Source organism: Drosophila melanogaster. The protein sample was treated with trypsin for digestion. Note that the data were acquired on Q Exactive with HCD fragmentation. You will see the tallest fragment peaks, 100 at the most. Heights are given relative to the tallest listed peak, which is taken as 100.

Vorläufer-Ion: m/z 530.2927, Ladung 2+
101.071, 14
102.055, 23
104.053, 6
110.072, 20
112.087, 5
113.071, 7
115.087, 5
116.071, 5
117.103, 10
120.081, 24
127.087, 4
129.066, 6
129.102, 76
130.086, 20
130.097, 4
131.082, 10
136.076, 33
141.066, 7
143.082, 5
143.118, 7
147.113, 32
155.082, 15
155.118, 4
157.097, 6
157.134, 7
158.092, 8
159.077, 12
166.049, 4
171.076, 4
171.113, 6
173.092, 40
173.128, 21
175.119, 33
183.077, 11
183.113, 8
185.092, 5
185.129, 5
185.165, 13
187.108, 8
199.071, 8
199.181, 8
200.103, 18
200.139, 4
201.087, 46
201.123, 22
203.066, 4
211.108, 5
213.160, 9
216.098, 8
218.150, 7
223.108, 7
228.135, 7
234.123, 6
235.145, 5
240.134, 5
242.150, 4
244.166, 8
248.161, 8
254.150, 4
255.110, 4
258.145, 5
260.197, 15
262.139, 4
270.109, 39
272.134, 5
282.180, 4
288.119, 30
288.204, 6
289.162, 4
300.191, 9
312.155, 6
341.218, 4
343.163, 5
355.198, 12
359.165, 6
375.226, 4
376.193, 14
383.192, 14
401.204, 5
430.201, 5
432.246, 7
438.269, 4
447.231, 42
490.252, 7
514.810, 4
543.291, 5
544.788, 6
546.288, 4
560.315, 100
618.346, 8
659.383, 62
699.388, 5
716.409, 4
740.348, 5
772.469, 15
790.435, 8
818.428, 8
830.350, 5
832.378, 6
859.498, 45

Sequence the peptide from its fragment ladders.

For precursor m/z 530.2927 and charge 2+: neutral mass 1058.571 Da.

y series (read from the C-terminus; start 19.018, water plus a proton):
y1 175.119: +156.101 = R
y2 289.162: +114.043 = N
y3 376.193: +87.031 = S
y4 447.231: +71.038 = A
y5 560.315: +113.084 = L/I
y6 659.383: +99.068 = V
y7 772.469: +113.086 = L/I
y8 859.498: +87.029 = S
Interval from the last y ion to the full peptide (MH+): 200.08 = a gap that fits A + E, or C + P (order open)

For the b series, read from the N-terminus and start from a proton (1.007):
b2 201.087: +200.080 = a gap that fits A + E, or C + P (order open)
b3 288.119: +87.032 = S
b4 401.204: +113.085 = L/I

These steps get as far as [gap 200.080]SLVLASNR, leaving the gaps open. Read L as L or I.

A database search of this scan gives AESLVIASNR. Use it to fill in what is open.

- AE: calculated 200.080, observed 200.080
The peptide's calculated mass is 1058.572 Da.

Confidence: 99%
Matched peaks: 102.06 is imm(E), 112.09 is imm(R-NH3), 131.08 is internal AS-CO, 141.07 is internal AS-H2O, 157.13 is internal IA-CO, 158.09 is y1-NH3, 159.08 is internal AS, 173.09 is a2, 173.13 is internal SL-CO, 175.12 is y1, 183.08 is b2-H2O, 183.11 is internal SL-H2O, 185.13 is internal IA, 185.17 is internal LV-CO, 201.09 is b2, 201.12 is internal SL, 213.16 is internal LV, 270.11 is b3-H2O, 272.13 is y2-NH3, 282.18 is internal SLV-H2O, 288.12 is b3, 289.16 is y2, 300.19 is internal SLV, 359.17 is y3-NH3, 376.19 is y3, 383.19 is b4-H2O, 401.20 is b4, 430.20 is y4-NH3, 447.23 is y4, 543.29 is y5-NH3, 560.32 is y5, 659.38 is y6, 772.47 is y7, 859.50 is y8